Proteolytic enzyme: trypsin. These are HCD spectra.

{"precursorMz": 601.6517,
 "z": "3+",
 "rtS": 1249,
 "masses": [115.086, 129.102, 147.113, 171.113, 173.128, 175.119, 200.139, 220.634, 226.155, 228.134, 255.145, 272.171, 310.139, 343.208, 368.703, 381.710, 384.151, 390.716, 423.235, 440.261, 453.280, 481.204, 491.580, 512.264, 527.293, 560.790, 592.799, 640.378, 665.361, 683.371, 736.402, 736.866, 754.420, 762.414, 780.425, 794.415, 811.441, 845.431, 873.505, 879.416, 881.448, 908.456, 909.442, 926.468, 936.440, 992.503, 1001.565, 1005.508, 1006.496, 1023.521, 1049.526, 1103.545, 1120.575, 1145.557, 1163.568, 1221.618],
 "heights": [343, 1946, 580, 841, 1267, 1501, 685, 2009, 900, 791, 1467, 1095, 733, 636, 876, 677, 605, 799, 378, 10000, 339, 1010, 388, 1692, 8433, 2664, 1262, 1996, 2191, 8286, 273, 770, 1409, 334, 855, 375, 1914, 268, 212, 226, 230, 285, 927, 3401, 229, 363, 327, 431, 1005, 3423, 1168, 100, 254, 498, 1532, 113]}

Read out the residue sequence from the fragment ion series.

Precursor record: m/z 601.6517 | charge 3+ | neutral mass 1801.933 Da.

Here is the y series, read from the C-terminus and starting from water plus a proton (19.018):
y1 175.119: +156.101 = R
y2 272.171: +97.052 = P
y3 343.208: +71.037 = A
y4 440.261: +97.053 = P
y5 527.293: +87.032 = S
y6 640.378: +113.085 = L/I
y7 754.420: +114.042 = N
y8 811.441: +57.021 = G
y9 926.468: +115.027 = maybe D
y10 1023.521: +97.053 = P
y11 1120.575: +97.054 = P
y12 1221.618: +101.043 = T
Gap from the last y ion to MH+: 581.32 = a gap that this step does not resolve

We read the b series from the N-terminus, starting from a proton (1.007):
b2 171.113: +170.106 = maybe A + V, or G + L/I; order not shown
b3 228.134: +57.021 = G
b5 453.280: +225.146 = maybe K + P; order not shown
b7 683.371: +230.091 = maybe E + T, or M + V; order not shown
b8 780.425: +97.054 = P
b10 992.503: +212.078 = maybe D + P; order not shown
b11 1049.526: +57.023 = G
b12 1163.568: +114.042 = N

From b 453.280, y 1221.618 and the neutral mass: 129.05 = E

Result: <gap 170.106>G<gap 225.146>ETPP<gap 115.027>GNLSPAPR, incomplete where a mass is shown. Any L could be I.

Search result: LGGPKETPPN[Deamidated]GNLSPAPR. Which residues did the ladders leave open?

LG weighs 170.106, for the gap of 170.106.
PK weighs 225.148, for the gap of 225.146.
N[Deamidated] weighs 115.027, for the gap of 115.027.
Peptide mass: 1801.932 Da (calculated).

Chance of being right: 99%
Marked peaks: {"y1": 175.119, "y2": 272.171, "y3": 343.208, "y4": 440.261, "y4^2+": 220.634, "y5": 527.293, "y6": 640.378, "y7": 754.420, "y8": 811.441, "y9": 926.468, "y10": 1023.521, "y10^2+": 512.264, "y11": 1120.575, "y11^2+": 560.790, "y12": 1221.618, "y17^2+": 845.431, "b2": 171.113, "b3": 228.134, "b5": 453.280, "b7": 683.371, "b8": 780.425, "b8^2+": 390.716, "b10": 992.503, "b11": 1049.526, "b12": 1163.568, "y2-NH3": 255.145, "y4-NH3": 423.235, "y8-NH3": 794.415, "y9-H2O": 908.456, "y9-NH3": 909.442, "y10-H2O": 1005.508, "y10-NH3": 1006.496, "y11-NH3": 1103.545, "b7-H2O": 665.361, "b8-H2O": 762.414, "b8-H2O^2+": 381.710, "b12-H2O": 1145.557, "a3": 200.139, "internal PK": 226.155, "internal PPN[Deamidated]": 310.139, "internal PN[Deamidated]GN": 384.151, "internal PPN[Deamidated]GN": 481.204}